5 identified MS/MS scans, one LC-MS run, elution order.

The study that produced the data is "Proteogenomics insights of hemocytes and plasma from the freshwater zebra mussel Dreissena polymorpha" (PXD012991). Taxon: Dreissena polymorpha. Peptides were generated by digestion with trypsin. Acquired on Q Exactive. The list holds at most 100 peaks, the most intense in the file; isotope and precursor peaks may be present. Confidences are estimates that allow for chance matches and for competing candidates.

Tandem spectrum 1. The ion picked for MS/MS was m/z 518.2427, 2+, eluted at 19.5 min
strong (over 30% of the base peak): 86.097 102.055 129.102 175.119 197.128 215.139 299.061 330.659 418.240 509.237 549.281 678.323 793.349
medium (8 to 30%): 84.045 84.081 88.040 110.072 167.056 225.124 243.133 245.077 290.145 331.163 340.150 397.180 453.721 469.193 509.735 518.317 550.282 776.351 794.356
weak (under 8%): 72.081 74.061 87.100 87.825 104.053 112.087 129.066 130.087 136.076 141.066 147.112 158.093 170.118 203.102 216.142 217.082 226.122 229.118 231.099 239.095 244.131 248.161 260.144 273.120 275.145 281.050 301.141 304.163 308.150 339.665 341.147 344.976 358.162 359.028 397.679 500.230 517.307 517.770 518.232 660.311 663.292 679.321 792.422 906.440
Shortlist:
1. ELDEMKDR (99%)
Bonds covered: 7 of 7
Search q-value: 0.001
Observed mass: 1034.471 Da
Fragment annotation: y1 +R at 175.119, y2 +D at 290.145, y3 +K at 418.240, y4 +M at 549.281, y4(2+) at 275.145, y5 +E at 678.323, y5(2+) at 339.665, y6 +D at 793.349, y6(2+) at 397.180, y7 +L at 906.440, y7(2+) at 453.721, b2 +EL at 243.133, b3 +D at 358.162, y1-17 at 158.093, y2-17 at 273.120, y5-18 at 660.311, y5-18(2+) at 330.659, b2-18 at 225.124, b3-18 at 340.150, b4-18 at 469.193, a1 at 102.055, a2 at 215.139, prec-18(2+) at 509.237, DE-28 internal at 217.082, LD internal at 229.118, KD internal at 244.131, DE internal at 245.077, MK internal at 260.144, imm E-18 at 84.045, imm K-17 at 84.081, imm L/I at 86.097, imm D at 88.040, imm M at 104.053, imm R-17 at 112.087, imm L/I 13C at 87.100, a2 13C at 216.142, y5-18(2+) 13C at 331.163, y6(2+) 13C at 397.679, prec-18(2+) 13C at 509.735, y4 13C at 550.282, y5 13C at 679.321, y6 13C at 794.356

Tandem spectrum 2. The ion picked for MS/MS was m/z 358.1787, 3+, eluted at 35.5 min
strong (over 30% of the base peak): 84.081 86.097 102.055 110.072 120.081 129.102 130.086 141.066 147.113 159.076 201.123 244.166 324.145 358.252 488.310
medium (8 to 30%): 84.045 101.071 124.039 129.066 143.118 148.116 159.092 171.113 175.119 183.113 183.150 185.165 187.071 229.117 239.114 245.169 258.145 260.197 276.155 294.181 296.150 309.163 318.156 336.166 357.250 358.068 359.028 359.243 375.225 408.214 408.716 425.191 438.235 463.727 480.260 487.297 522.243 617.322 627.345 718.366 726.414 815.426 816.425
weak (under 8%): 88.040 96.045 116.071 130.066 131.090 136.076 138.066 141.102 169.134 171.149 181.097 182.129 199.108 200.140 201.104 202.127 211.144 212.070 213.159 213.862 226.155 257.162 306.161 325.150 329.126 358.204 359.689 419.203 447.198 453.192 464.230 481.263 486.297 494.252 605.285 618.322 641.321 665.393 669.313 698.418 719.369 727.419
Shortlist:
1. AGEPTHWFK (99%)
Bonds covered: 7 of 8
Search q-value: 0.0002
Species: Dreissena polymorpha
Observed mass: 1071.514 Da
Fragment annotation: y1 +K at 147.113, y2 +F at 294.181, y3 +W at 480.260, y4 +H at 617.322, y4(2+) at 309.163, y5 +T at 718.366, y6 +P at 815.426, y6(2+) at 408.214, b2 +AG at 129.066, y1-18 at 129.102, y1-17 at 130.086, y7-18(2+) at 463.727, a2 at 101.071, PTH-18 internal at 318.156, PTH internal at 336.166, THW internal at 425.191, PTHW internal at 522.243, PTHWF internal at 669.313, imm E-18 at 84.045, imm K-17 at 84.081, imm E at 102.055, imm H at 110.072, imm F at 120.081, imm W at 159.092, y1-17 13C at 131.090, y1 13C at 148.116, y6(2+) 13C at 408.716, y7-18(2+) 13C at 464.230, y3 13C at 481.263, y4 13C at 618.322, y5 13C at 719.369, y6 13C at 816.425

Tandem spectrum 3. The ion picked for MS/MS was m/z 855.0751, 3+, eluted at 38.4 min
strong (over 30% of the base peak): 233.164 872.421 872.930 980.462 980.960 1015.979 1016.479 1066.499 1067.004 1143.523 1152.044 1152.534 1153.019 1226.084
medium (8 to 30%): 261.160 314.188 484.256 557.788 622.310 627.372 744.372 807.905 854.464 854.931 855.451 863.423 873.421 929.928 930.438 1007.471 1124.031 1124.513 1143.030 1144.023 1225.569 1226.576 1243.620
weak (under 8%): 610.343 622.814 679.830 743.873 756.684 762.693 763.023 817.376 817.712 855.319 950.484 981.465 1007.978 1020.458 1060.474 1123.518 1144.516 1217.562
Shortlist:
1. IFGNTATDEQKDEFPNEPAQRR (99%)
Bonds covered: 15 of 21
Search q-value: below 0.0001
Species: Dreissena polymorpha
Observed mass: 2562.203 Da
Fragment annotation: y5 at 627.372, y5(2+) at 314.188, y8(2+) +PNE at 484.256, y9(2+) +F at 557.788, y10 +E at 1243.620, y10(2+) at 622.310, y11(2+) +D at 679.830, y12(2+) +K at 743.873, y13(2+) +Q at 807.905, y14(2+) +E at 872.421, y15(2+) +D at 929.928, y16(2+) +T at 980.462, y17(2+) +A at 1015.979, y18(2+) +T at 1066.499, y19(2+) +N at 1123.518, y20(2+) +G at 1152.044, y21(2+) +F at 1225.569, b2 +IF at 261.160, y5-17 at 610.343, y8-17 at 950.484, y14-18(2+) at 863.423, y17-17(2+) at 1007.471, y20-18(2+) at 1143.030, y20-17(2+) at 1143.523, b10-17 at 1060.474, a2 at 233.164, y10(2+) 13C at 622.814, y12(2+) 13C at 744.372, y14(2+) 13C at 872.930, y15(2+) 13C at 930.438, y16(2+) 13C at 980.960, y16(2+) 13C2 at 981.465, y17-17(2+) 13C at 1007.978, y17(2+) 13C at 1016.479, y18(2+) 13C at 1067.004, y20-17(2+) 13C at 1144.023, y20-17(2+) 13C2 at 1144.516

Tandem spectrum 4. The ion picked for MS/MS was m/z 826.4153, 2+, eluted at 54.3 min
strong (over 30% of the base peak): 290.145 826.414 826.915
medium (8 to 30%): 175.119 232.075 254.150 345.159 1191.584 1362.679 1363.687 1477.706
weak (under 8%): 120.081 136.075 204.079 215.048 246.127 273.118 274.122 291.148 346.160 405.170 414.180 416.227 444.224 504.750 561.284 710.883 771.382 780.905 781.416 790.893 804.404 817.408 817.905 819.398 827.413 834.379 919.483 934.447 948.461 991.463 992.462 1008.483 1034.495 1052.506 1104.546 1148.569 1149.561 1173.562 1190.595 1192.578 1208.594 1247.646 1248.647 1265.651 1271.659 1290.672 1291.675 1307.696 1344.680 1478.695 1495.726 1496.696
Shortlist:
1. AC[+57.0215]LVSLGYNIRDDR (99%)
Bonds covered: 8 of 13
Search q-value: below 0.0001
Species: Dreissena polymorpha
Observed mass: 1650.816 Da
Fragment annotation: y1 +R at 175.119, y2 +D at 290.145, y3 +D at 405.170, y8 at 1008.483, y8(2+) at 504.750, y10 +SL at 1208.594, y12(2+) +LV at 710.883, y13(2+) +C[+57.0215] at 790.893, b2 +AC[+57.0215] at 232.075, b3 +L at 345.159, b4 +V at 444.224, b11 at 1247.646, b12 +D at 1362.679, b13 +D at 1477.706, y2-17 at 273.118, y6-17 at 771.382, y7-17 at 934.447, y8-17 at 991.463, y9-17 at 1104.546, y10-18 at 1190.595, y10-17 at 1191.584, b12-18 at 1344.680, a2 at 204.079, prec-18(2+) at 817.408, prec-17(2+) at 817.905, prec(2+) at 826.414, C[+57.0215]L-28 internal at 246.127, C[+57.0215]L internal at 274.122, imm Y at 136.075, y2 13C at 291.148, b3 13C at 346.160, prec(2+) 13C at 826.915, prec(2+) 13C2 at 827.413, y8-17 13C at 992.462, y10-17 13C at 1192.578, b11 13C at 1248.647, b12 13C at 1363.687

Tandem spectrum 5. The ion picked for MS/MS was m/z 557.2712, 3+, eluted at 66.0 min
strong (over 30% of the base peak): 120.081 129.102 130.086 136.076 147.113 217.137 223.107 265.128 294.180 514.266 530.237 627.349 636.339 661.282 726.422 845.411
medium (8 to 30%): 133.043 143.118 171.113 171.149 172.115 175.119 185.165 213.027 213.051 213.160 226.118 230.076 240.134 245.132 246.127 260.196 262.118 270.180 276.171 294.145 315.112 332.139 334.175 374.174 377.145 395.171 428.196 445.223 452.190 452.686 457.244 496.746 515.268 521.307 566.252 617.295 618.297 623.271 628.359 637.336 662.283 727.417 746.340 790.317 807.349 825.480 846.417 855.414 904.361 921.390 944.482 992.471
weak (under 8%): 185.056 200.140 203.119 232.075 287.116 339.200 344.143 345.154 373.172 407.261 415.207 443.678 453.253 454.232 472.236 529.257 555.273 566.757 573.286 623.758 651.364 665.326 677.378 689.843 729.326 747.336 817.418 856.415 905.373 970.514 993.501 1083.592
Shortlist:
1. QFRDMENIDNFLK (99%)
Bonds covered: 8 of 12
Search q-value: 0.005
Species: Dreissena polymorpha
Observed mass: 1668.792 Da
Fragment annotation: y1 +K at 147.113, y2 +L at 260.196, y3 +F at 407.261, y4 +N at 521.307, y5 +D at 636.339, y8(2+) +ENI at 496.746, b6 at 807.349, b7 +N at 921.390, y1-18 at 129.102, y1-17 at 130.086, b3-17 at 415.207, b4-18 at 529.257, b4-17 at 530.237, b4-18(2+) at 265.128, b5-17 at 661.282, b6-17 at 790.317, b6-18(2+) at 395.171, b7-17 at 904.361, b7-18(2+) at 452.190, b7-17(2+) at 452.686, b9-18(2+) at 566.252, b10-18(2+) at 623.271, b10-17(2+) at 623.758, DNF internal at 377.145, imm F at 120.081, b9-18(2+) 13C at 566.757, b5-17 13C at 662.283
Further peaks fit a co-eluting peptide: MIEKDEVVVIGYFK [z=3] - b2 at 245.132, y2 at 294.180, b3 at 374.174, y3 at 457.244, y4 at 514.266, b5 at 617.295, y5 at 627.349, y6 at 726.422, b6 at 746.340, b7 at 845.411